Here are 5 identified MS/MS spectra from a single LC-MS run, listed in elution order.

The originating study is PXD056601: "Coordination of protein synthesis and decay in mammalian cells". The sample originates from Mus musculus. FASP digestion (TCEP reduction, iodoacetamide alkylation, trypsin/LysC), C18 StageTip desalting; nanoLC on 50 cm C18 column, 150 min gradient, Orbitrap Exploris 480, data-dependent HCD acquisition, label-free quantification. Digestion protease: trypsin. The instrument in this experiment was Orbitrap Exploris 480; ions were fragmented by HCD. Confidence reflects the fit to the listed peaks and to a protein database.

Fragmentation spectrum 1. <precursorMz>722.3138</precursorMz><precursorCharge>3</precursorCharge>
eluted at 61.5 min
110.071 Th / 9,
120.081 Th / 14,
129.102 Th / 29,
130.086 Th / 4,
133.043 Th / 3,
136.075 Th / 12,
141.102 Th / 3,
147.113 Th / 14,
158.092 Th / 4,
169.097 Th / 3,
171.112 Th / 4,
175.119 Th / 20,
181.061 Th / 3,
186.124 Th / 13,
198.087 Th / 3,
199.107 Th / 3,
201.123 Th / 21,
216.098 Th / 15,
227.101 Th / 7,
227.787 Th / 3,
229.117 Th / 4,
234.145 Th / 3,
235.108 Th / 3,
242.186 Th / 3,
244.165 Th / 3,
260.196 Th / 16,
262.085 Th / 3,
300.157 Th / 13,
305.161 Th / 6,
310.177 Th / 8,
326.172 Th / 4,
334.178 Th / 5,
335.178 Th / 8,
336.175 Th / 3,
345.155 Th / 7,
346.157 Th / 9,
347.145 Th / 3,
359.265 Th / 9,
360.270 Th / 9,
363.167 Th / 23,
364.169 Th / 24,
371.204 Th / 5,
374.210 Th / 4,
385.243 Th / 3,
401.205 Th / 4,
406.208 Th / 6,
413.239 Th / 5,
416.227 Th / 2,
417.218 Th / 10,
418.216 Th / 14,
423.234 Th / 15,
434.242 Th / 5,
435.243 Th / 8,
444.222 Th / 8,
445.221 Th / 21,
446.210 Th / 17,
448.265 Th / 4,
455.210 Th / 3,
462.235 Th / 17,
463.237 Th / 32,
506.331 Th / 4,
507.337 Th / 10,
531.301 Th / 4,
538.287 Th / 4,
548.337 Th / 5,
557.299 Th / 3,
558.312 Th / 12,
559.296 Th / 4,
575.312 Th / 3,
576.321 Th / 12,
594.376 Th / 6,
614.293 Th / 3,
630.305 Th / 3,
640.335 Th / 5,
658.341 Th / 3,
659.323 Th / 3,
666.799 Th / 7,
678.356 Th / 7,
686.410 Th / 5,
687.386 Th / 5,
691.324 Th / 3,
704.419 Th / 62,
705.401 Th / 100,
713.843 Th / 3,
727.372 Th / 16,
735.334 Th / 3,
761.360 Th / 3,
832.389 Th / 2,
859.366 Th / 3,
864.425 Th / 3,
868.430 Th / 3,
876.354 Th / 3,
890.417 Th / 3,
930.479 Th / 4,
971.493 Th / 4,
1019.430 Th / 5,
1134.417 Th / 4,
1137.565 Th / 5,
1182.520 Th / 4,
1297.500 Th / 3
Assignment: DIGKPEVEYDC[Carbamidomethyl]DNMQHSK
Reliability: probable
Also possible: none
Chemical formula: C89H137N25O34S2
Mass error: -0.3 ppm
From protein: E3 ubiquitin-protein ligase TRIM33 (Trim33, Q99PP7)
Assignments:
110.071  imm H
129.102  y1-H2O+
130.086  y1-NH3+
133.043  imm C(cam)
136.075  imm Y
147.113  y1+
199.107  b4-NH3++
201.123  a2+
229.117  b2+
234.145  y2+
364.169  y6-NH3++
371.204  y3+
630.305  y5+
640.335  b6+
859.366  y7+
868.430  b8+
876.354  y14++
1134.417  y9+
1297.500  y10+

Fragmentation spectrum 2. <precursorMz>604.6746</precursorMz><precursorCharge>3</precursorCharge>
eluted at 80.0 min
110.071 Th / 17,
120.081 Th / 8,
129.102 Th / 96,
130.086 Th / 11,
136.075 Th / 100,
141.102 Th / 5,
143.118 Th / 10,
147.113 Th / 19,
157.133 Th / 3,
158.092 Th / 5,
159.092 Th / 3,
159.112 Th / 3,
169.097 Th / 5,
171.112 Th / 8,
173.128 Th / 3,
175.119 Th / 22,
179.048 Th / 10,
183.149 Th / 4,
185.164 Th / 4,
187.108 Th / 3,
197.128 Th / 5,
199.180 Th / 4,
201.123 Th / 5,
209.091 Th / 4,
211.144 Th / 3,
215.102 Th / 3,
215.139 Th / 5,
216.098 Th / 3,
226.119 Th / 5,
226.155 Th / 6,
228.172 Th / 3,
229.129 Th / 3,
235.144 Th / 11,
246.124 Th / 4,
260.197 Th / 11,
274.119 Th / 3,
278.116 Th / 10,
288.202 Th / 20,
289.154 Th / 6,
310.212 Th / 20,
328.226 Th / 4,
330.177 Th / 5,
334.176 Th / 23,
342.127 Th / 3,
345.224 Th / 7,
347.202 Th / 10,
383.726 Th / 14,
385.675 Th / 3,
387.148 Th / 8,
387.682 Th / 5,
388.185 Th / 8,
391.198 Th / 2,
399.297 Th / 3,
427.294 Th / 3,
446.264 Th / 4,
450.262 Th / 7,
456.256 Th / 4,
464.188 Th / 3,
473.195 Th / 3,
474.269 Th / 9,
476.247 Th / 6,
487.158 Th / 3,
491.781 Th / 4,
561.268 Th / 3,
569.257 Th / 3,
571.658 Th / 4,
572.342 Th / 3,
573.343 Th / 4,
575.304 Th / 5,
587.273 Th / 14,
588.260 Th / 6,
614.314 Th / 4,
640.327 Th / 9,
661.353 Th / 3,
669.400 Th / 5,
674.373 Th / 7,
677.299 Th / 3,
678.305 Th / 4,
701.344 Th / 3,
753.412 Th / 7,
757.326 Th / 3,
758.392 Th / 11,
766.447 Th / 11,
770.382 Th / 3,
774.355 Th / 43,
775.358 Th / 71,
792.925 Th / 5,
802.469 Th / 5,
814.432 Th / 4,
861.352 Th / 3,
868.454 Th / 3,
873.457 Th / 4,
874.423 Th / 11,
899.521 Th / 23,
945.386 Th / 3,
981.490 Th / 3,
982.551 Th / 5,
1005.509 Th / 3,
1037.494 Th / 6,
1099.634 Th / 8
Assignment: VKGDVDVSLPKVEGEIK
Reliability: probable
Also possible: none
Chemical formula: C80H138N20O27
Mass error: -1.1 ppm
From protein: AHNAK nucleoprotein (Ahnak, E9Q616)
Assignments:
129.102  y1-H2O+
130.086  y1-NH3+
147.113  y1+
211.144  b2-NH3+
228.172  b2+
260.197  y2+
446.264  y4+
450.262  y8++
575.304  y5+
614.314  b6+
674.373  y6+
792.925  y15++
802.469  y7+
899.521  y8+
1099.634  y10+

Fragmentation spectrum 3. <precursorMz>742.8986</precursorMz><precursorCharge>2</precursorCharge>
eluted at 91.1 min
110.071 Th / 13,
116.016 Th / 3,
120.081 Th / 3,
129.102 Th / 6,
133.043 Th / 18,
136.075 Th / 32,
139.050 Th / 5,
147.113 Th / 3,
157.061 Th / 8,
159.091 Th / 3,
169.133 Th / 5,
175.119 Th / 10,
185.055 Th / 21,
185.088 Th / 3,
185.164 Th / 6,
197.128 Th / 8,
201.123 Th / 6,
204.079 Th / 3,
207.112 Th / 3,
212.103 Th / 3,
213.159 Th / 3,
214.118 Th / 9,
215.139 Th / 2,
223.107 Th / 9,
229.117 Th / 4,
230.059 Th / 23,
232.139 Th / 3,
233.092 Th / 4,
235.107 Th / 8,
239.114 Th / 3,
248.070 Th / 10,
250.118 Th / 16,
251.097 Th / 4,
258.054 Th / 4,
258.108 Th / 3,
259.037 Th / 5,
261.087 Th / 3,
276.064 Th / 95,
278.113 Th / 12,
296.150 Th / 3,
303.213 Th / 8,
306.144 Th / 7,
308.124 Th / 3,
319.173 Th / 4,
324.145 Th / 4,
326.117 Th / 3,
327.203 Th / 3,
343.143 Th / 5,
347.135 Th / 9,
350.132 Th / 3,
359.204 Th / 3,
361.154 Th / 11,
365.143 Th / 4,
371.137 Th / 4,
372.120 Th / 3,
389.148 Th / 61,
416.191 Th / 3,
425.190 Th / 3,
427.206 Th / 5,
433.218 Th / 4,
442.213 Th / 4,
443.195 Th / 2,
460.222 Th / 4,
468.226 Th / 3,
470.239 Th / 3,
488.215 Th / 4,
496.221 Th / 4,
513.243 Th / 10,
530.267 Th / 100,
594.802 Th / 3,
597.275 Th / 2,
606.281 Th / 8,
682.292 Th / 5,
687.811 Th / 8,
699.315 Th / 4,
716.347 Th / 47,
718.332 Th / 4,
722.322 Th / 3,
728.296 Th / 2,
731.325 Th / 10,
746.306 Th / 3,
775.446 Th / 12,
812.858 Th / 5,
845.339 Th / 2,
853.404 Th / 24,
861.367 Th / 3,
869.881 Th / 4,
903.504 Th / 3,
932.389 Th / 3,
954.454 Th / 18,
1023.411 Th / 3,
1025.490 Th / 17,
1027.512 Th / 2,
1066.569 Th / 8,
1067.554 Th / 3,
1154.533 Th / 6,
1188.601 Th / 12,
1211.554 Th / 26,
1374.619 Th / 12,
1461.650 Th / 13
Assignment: YAALYQPLFDKR
Reliability: probable
Also possible: none
Chemical formula: C71H105N17O18
Mass error: +0.2 ppm
From protein: Nucleosome assembly protein 1-like 4 (Nap1l4, Q78ZA7)
Assignments:
120.081  imm F
136.075  imm Y
175.119  y1+
207.112  a2+
235.107  b2+
303.213  y2+
306.144  b3+
775.446  y6+
903.504  y7+
1066.569  y8+
1067.554  b9+
Probably mixed in: C[Carbamidomethyl]DLVNYSYGEATHWPNSGR [z=3] - y2+ 232.139, b2+ 276.064, y3+ 319.173, b3+ 389.148, y4+ 433.218, b4+ 488.215, y5+ 530.267, y6+ 716.347, y7+ 853.404, y8+ 954.454, y9+ 1025.490, y10+ 1154.533, y11+ 1211.554, y12+ 1374.619, y13+ 1461.650

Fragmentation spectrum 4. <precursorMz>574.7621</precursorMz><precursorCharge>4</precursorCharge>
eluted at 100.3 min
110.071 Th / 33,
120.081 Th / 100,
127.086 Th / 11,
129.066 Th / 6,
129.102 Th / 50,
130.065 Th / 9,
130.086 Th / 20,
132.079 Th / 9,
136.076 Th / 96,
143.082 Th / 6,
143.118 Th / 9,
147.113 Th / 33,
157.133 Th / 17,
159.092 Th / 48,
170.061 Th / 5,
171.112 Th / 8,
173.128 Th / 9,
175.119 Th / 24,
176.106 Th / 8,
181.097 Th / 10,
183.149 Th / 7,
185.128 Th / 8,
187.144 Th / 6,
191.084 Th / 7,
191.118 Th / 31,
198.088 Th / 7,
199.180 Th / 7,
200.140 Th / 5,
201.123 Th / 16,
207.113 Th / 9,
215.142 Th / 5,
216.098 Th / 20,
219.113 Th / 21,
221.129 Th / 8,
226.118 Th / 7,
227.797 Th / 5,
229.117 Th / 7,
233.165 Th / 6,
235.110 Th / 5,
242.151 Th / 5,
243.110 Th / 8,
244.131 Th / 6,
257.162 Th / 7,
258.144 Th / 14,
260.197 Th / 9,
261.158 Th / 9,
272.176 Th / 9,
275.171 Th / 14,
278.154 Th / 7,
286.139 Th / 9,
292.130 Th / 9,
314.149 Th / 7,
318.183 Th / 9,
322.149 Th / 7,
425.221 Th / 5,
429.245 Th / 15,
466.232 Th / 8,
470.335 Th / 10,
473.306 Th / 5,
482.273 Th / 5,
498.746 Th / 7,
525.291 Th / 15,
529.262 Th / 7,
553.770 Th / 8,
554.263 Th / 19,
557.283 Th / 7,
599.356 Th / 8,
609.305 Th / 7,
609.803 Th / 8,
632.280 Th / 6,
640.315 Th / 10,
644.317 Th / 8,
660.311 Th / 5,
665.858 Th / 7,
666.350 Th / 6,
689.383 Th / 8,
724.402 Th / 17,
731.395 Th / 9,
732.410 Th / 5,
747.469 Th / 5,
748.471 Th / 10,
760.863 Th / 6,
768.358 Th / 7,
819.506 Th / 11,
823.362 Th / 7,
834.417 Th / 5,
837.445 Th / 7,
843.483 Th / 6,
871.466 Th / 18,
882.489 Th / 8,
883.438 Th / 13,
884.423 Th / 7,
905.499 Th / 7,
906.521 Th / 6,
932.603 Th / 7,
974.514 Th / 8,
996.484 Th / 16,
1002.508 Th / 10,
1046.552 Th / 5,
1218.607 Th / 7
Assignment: DKDGLMYWYQLDQDHNVR
Reliability: probable
Also possible: none
Chemical formula: C101H146N28O32S
Mass error: -8.1 ppm
From protein: Remodeling and spacing factor 1 (Rsf1, E9PWW9)
Assignments:
110.071  imm H
136.076  imm Y
159.092  imm W
175.119  y1+
226.118  b2-H2O+
244.131  b2+
257.162  y2-NH3+
286.139  int(DGL)
498.746  y8++
525.291  y4+
529.262  b5+
553.770  y9-H2O++
554.263  y9-NH3++
640.315  y5+
644.317  y10++
660.311  b6+
823.362  b7+
996.484  y8+

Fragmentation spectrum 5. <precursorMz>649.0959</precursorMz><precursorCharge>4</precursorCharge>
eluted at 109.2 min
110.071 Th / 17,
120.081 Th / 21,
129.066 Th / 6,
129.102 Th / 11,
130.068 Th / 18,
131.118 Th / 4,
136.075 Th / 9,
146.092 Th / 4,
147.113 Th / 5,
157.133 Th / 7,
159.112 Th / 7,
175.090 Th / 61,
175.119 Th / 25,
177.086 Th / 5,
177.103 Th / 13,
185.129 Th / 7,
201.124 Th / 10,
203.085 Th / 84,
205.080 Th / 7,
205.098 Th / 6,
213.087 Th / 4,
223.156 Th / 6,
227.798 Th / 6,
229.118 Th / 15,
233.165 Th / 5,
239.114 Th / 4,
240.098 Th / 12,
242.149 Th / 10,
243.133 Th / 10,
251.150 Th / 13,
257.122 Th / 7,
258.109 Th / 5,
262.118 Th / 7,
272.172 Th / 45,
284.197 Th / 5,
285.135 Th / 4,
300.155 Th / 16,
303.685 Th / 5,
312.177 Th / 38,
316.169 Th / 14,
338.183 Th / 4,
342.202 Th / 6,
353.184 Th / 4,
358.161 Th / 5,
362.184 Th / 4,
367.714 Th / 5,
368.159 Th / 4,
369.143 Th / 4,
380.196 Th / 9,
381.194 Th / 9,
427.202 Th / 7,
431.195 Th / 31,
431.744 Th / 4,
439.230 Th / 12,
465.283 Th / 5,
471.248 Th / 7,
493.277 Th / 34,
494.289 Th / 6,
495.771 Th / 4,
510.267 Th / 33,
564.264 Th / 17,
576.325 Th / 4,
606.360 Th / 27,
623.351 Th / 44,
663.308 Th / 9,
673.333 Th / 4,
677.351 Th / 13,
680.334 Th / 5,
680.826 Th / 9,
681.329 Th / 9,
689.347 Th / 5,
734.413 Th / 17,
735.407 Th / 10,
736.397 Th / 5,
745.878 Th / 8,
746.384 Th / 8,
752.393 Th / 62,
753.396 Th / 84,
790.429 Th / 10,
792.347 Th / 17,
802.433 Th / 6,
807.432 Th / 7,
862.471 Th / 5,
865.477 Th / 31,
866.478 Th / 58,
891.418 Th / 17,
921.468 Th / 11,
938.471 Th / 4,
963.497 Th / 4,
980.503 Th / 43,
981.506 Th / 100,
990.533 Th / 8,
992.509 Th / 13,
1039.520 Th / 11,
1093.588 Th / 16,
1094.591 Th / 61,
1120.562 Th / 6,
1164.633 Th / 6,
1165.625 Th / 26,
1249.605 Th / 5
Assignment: HLEILQQQLLQEQAMLLHDHR
Reliability: confident
Also possible: none
Chemical formula: C113H185N35O33S
Mass error: -1.9 ppm
From protein: Mitogen-activated protein kinase kinase kinase kinase 4 (Map4k4, P97820)
Assignments:
110.071  imm H
175.119  y1+
205.098  y3-H2O++
223.156  a2+
251.150  b2+
303.685  b5++
312.177  y2+
362.184  b3-H2O+
367.714  b6++
380.196  b3+
427.202  y3+
431.744  b7++
465.283  a4+
493.277  b4+
495.771  b8++
564.264  y4+
606.360  b5+
677.351  y5+
680.334  y11-H2O++
680.826  y11-NH3++
681.329  y11-NH3++ iso1
689.347  y11++
734.413  b6+
745.878  y12++
746.384  y12++ iso1
790.429  y6+
802.433  y13++
862.471  b7+
921.468  y7+
990.533  b8+
992.509  y8+
1120.562  y9+
1249.605  y10+
Probably mixed in: MALDIEIATYR [z=2] - b2+ 203.085, b3+ 316.169, y2+ 338.183, b4+ 431.195, y3+ 439.230, y4+ 510.267, y5+ 623.351, y6+ 752.393, y7+ 865.477, y8+ 980.503, y9+ 1093.588